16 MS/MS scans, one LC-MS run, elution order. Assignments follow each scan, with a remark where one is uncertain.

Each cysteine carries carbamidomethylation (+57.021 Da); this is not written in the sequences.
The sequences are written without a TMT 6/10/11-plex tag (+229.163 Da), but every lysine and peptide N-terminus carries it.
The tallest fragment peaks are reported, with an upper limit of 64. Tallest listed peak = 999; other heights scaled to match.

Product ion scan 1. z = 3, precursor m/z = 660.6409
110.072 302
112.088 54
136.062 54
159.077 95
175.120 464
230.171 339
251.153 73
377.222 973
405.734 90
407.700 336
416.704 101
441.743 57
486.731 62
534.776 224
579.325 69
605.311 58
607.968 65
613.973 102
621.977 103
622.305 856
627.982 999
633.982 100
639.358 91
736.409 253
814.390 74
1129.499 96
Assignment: unassigned

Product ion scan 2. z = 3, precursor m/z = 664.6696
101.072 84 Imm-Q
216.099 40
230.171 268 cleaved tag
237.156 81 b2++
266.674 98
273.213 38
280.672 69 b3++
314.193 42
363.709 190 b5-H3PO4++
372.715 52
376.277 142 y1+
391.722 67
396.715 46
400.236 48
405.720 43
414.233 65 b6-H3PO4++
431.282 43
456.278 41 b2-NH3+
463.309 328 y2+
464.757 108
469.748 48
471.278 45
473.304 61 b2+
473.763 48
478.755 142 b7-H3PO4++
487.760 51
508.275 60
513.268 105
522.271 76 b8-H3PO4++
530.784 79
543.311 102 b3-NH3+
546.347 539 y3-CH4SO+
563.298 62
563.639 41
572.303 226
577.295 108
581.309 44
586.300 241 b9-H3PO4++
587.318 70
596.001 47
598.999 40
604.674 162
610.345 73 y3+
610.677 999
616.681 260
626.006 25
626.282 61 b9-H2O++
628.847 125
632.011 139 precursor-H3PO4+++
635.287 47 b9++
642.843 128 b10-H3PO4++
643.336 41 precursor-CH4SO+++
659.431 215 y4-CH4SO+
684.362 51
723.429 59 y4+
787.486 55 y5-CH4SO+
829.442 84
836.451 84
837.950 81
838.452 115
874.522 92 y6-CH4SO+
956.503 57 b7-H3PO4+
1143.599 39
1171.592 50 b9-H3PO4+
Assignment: SRSPS(ph)TESQLM(ox)SK (likely, 75%); or SRSPST(ph)ESQLM(ox)SK (long shot, 20%)
Localization is not certain.
Organism: Mus musculus

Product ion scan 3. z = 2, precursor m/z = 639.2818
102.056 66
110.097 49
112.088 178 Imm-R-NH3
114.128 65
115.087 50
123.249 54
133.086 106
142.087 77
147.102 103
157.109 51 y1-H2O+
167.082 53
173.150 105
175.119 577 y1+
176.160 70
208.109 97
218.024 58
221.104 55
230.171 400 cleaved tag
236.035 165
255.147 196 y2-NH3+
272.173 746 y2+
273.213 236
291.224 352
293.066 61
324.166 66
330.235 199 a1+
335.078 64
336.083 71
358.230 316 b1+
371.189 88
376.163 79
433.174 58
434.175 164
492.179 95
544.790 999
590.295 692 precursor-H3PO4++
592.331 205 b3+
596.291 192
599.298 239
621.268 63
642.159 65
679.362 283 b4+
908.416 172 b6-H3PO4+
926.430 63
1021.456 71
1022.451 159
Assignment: QFSSCS(ph)PR (likely, 75%); or none of these (long shot, 25%)

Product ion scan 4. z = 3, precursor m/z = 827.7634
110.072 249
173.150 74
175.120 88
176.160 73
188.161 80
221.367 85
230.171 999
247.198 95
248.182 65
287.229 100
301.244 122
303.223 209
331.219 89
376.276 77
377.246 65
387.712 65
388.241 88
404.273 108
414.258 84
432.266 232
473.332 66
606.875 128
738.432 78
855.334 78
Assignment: no reliable match

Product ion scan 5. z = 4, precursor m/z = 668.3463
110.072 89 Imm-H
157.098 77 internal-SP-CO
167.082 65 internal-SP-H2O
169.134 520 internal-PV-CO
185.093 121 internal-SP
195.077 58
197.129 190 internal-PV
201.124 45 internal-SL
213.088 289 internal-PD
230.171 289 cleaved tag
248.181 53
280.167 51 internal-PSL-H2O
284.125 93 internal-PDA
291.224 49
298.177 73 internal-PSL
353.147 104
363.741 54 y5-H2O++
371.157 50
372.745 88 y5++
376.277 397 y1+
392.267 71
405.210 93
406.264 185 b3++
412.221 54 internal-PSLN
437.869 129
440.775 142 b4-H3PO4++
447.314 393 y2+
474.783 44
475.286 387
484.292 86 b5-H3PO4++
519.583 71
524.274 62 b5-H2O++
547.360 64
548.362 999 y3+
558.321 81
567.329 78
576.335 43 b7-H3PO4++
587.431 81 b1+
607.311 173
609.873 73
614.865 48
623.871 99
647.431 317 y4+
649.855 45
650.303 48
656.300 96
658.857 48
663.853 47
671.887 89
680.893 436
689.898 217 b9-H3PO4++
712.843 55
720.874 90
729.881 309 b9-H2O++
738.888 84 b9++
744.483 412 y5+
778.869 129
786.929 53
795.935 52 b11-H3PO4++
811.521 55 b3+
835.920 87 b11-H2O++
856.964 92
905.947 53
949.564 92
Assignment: KSHS(ph)SPSLNPDAS(ph)PVTAK (long shot, 35%); or KSHS(ph)S(ph)PSLNPDASPVTAK (long shot, 35%); or KSHSS(ph)PSLNPDAS(ph)PVTAK (long shot, 15%); or KSHS(ph)SPS(ph)LNPDASPVTAK (long shot, 10%)
Localization is not certain.
Organism: Mus musculus

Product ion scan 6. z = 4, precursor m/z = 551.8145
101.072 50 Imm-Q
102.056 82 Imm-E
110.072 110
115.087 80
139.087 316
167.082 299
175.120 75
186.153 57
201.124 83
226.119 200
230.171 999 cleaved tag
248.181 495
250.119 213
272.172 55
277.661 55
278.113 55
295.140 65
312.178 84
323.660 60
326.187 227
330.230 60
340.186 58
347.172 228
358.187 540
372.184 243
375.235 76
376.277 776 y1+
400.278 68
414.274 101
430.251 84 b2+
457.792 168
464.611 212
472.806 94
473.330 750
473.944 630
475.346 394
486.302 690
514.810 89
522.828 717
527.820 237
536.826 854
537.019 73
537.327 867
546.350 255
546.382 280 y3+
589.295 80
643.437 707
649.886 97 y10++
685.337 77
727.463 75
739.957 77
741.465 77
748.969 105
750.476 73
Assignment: EALTFDQANPTQILGK (toss-up, 45%); or none of these (toss-up, 55%)

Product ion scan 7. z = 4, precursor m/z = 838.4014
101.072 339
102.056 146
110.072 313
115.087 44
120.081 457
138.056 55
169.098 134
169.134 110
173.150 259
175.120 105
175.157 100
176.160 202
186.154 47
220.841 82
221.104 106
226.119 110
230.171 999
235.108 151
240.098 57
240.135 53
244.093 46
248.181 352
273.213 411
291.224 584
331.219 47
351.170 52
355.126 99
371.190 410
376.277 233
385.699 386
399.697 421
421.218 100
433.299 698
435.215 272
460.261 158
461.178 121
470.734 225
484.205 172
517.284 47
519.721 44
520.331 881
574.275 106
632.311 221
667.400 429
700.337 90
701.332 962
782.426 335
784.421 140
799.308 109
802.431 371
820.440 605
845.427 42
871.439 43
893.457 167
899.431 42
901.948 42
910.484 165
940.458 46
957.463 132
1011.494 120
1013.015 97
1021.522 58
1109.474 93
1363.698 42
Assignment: unidentified

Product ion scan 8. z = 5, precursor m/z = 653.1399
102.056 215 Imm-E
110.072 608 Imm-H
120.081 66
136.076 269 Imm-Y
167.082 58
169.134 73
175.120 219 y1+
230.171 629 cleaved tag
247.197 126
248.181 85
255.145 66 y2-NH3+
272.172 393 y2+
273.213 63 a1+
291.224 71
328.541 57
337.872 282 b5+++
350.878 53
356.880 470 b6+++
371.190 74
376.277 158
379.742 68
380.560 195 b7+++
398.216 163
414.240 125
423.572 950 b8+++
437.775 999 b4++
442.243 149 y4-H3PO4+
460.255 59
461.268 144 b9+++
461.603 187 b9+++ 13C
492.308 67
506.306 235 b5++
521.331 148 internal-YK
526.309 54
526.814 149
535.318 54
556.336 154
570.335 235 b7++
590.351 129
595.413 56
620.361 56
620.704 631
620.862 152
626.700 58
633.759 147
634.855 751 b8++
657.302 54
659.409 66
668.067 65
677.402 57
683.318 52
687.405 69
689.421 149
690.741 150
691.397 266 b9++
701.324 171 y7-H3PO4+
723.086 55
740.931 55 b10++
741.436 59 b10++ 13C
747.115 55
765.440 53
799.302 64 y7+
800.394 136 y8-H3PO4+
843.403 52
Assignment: AKTDHGAEIVYKS(ph)PVVSGDTS(ph)PR (likely, 65%); or AKTDHGAEIVY(ph)KSPVVSGDTS(ph)PR (long shot, 15%); or AKTDHGAEIVYKS(ph)PVVS(ph)GDTSPR (long shot, 10%); or AKTDHGAEIVYKS(ph)PVVSGDT(ph)SPR (long shot, 5%)
Localization is not certain.
Organism: Mus musculus

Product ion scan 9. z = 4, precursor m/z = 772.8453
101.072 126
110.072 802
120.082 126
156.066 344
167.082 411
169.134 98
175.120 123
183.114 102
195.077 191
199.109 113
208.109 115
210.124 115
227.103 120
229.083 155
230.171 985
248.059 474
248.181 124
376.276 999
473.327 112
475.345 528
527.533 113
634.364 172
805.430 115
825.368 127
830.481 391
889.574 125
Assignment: none found

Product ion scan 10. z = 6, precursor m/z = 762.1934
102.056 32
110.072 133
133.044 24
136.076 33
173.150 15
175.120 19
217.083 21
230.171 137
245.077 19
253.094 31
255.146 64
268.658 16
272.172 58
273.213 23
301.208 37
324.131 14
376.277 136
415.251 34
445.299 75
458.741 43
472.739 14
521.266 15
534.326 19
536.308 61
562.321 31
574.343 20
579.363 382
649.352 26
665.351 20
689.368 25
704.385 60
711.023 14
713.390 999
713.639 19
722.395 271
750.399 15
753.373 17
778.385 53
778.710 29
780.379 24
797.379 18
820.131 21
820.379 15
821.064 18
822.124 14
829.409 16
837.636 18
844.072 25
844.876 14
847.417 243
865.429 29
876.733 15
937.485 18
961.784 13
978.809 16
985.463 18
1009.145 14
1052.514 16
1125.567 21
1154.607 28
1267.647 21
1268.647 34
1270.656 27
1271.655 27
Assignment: unknown

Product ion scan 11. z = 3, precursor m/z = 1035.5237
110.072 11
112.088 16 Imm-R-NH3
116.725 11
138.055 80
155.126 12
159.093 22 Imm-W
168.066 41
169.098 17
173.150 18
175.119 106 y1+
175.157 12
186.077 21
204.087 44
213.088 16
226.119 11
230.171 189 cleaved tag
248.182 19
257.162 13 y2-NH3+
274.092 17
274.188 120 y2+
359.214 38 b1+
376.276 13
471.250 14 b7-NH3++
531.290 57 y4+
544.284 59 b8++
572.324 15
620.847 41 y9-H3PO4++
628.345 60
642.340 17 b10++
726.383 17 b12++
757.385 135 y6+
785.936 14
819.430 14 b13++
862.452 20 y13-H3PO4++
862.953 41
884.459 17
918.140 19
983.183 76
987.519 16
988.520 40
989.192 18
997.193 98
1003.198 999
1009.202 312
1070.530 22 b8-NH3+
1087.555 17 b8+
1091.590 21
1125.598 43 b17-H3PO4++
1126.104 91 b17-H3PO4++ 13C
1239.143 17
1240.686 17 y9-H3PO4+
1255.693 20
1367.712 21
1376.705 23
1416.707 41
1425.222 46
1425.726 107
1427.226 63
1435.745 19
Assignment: ETSPTRGEPVPAWEGKS(ph)PEQEVR (very likely, 90%)
Mods: phosphorylation on S17
Theoretical neutral mass: 3103.5381 Da
Precursor error: +3.6 ppm
Organism: Mus musculus

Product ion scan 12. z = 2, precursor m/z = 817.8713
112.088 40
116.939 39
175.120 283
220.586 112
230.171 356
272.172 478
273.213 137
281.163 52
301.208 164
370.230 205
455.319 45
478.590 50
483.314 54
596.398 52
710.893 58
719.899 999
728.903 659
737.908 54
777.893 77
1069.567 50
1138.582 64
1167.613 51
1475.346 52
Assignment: none found

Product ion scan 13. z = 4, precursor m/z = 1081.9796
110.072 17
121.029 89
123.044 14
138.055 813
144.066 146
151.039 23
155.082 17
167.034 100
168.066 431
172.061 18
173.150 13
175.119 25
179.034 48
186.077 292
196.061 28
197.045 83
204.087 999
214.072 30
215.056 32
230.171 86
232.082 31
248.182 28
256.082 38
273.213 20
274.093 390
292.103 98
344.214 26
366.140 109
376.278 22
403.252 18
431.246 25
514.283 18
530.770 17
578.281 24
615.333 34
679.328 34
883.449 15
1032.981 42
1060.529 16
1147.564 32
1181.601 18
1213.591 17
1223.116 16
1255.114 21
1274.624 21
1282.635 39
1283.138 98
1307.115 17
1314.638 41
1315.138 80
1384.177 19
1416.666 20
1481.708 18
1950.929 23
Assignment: no confident match

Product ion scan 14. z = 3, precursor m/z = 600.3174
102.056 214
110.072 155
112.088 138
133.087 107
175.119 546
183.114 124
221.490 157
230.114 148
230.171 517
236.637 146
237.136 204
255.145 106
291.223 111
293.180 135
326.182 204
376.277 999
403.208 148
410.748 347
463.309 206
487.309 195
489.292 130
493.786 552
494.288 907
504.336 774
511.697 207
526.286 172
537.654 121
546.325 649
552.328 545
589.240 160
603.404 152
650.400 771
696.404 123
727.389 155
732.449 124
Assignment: no reliable match

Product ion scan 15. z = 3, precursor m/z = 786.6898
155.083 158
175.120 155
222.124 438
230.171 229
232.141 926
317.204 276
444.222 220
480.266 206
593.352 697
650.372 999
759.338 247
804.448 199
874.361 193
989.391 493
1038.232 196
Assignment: unassigned

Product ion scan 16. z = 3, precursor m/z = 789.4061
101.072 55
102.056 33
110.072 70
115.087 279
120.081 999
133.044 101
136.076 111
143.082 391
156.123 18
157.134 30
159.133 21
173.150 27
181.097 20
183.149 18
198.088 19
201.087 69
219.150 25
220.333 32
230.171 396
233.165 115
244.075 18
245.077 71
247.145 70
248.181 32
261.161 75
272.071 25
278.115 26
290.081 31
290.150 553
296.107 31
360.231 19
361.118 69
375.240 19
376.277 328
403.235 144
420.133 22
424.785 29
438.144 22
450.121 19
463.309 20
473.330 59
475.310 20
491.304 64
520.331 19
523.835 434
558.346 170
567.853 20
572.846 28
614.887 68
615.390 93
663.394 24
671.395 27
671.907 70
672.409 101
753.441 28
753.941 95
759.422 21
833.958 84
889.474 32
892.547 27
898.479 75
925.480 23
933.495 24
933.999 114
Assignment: no confident match

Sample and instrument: Sample species: Mus musculus. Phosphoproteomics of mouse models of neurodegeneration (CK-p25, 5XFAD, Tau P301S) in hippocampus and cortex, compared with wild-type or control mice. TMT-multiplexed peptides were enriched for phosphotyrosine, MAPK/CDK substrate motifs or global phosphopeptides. Experimental condition: method: TMT labelled, phosphopeptide enrichment, LC-MS/MS. Protein cleavage by trypsin. Fragmentation by HCD.